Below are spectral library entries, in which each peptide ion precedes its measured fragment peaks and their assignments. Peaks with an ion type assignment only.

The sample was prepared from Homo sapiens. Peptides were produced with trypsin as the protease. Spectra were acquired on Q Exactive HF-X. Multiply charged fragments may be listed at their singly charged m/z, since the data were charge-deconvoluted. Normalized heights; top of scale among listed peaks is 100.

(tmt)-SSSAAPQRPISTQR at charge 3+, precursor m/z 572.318
112.087|8% immonium R-NH3,
158.093|4% y1-NH3,
175.119|27% y1,
230.171|19% cleaved tag,
351.201|2% y6(2+),
491.264|9% b3,
507.781|8% b8(2+),
533.296|3% y9-NH3(2+),
534.310|3% a4,
562.304|31% b4,
566.315|4% parent-H2O(3+),
604.344|2% y5,
605.347|6% a5,
633.342|35% b5,
656.364|6% b11(2+),
699.875|3% y13(2+),
701.396|34% y6,
706.886|2% b12(2+),
840.470|6% y7-NH3,
1065.581|8% y9-NH3,
1714.945|100% parent
Confidence: 99%

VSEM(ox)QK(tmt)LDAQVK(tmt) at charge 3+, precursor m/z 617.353
101.071|9% immonium Q,
102.055|11% immonium E,
159.113|14% a2,
169.098|11% b2-H2O,
187.108|11% b2,
189.087|7% internal-SE-CO,
199.072|7% internal-SE-H2O,
200.104|4% internal-AQ,
217.083|10% internal-SE,
229.119|4% internal-LD,
230.171|100% cleaved tag,
259.076|15% internal-EM(ox)-H2O,
276.102|11% internal-M(ox)Q,
277.086|7% internal-EM(ox),
298.141|15% b3-H2O,
316.151|5% b3,
346.108|4% internal-SEM(ox)-H2O,
364.118|5% internal-SEM(ox),
376.277|90% y1,
475.346|58% y2,
486.325|13% internal-QK(tmt),
585.394|7% y3-H2O,
586.378|31% y3-NH3,
603.404|27% y3,
633.361|26% internal-M(ox)QK(tmt),
657.416|6% y4-NH3,
674.442|45% y4,
714.437|12% internal-QK(tmt)LD,
772.444|4% y5-NH3,
789.470|32% y5,
902.554|13% y6,
1259.813|19% y7,
1370.847|10% y8-NH3,
1387.872|13% y8,
1470.910|11% y9-CH4SO,
1599.950|8% y10-CH4SO,
1686.985|9% y11-CH4SO
Confidence: 99%

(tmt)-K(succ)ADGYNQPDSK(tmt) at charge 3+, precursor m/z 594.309
101.071|11% immonium Q,
136.076|92% immonium Y,
185.093|6% internal-PD-CO,
187.072|5% internal-AD,
213.088|6% internal-PD,
230.171|88% cleaved tag,
243.109|6% internal-NQ,
244.094|4% internal-ADG,
278.114|8% internal-YN,
376.277|35% y1,
393.222|5% y5-H2O(2+),
458.283|60% b1,
463.309|72% y2,
501.324|6% a2,
529.320|24% b2,
560.326|6% y3-H2O,
578.337|38% y3,
644.347|54% b3,
657.382|7% y4-H2O,
675.390|100% y4,
683.358|6% b4-H2O,
701.369|73% b4,
786.422|10% y5-NH3,
836.437|11% a5,
864.433|9% b5,
978.478|5% b6,
1106.536|5% b7
Confidence: 90%